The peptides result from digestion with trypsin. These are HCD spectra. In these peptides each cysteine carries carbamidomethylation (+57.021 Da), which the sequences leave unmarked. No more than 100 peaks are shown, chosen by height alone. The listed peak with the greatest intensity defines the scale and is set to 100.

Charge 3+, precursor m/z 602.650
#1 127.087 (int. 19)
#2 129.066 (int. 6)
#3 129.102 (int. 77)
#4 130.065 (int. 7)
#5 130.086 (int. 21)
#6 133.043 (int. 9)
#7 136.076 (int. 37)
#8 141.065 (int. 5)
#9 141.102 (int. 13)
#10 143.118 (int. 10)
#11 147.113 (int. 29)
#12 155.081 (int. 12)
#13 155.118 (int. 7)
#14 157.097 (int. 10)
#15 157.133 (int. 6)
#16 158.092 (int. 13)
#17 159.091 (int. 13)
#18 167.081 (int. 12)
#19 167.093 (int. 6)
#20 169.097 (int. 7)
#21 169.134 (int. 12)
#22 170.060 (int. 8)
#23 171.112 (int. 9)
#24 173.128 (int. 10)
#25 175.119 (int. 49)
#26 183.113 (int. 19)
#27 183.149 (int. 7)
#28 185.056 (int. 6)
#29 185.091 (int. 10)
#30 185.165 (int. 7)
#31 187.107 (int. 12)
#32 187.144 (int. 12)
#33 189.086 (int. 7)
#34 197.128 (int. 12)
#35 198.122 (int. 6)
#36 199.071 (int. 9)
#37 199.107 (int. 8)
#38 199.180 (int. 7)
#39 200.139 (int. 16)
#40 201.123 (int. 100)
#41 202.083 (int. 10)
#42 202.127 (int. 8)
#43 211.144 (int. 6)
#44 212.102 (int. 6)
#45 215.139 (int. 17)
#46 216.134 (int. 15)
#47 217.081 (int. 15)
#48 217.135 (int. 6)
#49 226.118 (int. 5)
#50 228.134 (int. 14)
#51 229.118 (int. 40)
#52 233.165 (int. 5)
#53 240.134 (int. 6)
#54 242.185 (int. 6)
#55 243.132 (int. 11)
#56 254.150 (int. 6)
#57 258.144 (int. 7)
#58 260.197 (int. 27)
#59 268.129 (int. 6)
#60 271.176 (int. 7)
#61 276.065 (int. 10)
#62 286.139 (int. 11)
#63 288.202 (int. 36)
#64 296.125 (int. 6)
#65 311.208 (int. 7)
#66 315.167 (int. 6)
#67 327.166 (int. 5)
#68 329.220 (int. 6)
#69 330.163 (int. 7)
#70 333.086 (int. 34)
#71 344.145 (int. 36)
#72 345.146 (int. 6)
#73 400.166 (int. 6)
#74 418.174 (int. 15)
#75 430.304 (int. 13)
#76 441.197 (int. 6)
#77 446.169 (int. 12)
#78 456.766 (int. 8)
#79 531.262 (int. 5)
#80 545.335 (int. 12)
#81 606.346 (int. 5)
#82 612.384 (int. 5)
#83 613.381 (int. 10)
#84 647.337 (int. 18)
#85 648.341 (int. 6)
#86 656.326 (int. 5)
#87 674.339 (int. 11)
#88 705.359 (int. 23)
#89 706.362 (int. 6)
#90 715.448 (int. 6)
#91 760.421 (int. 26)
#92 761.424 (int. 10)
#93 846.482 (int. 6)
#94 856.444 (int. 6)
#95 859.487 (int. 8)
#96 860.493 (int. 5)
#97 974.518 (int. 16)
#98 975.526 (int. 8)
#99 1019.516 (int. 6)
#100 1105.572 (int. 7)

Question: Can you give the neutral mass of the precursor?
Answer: 1804.928 Da, found by subtracting 1.00728 from the m/z and multiplying the difference by 3.

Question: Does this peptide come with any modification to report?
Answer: The answer is no.

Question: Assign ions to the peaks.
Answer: y1 +K 147.113; y2 +L 260.197; y3^2 +I 187.144; y4 +G 430.304; y5 +D 545.335; y6 +C 705.359; y9 +SNI 1019.516; b2 +SK 216.134; b3 +I 329.220; b6 +ESE 674.339; y1-H2O 129.102; y1-NH3 130.086; y2-H2O 242.185; b2-H2O 198.122; b2-NH3 199.107; b3-H2O 311.208; b6-H2O 656.326; b8-H2O 856.444; C(cam) immonium 133.043; b2 iso1 217.135; y6 iso1 706.362

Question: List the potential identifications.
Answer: SKIESELSNICDGILK
Conf.: confident

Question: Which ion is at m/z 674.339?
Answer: m/z 674.339 = b6; the first 6 residues (SKIESE), charge 1+.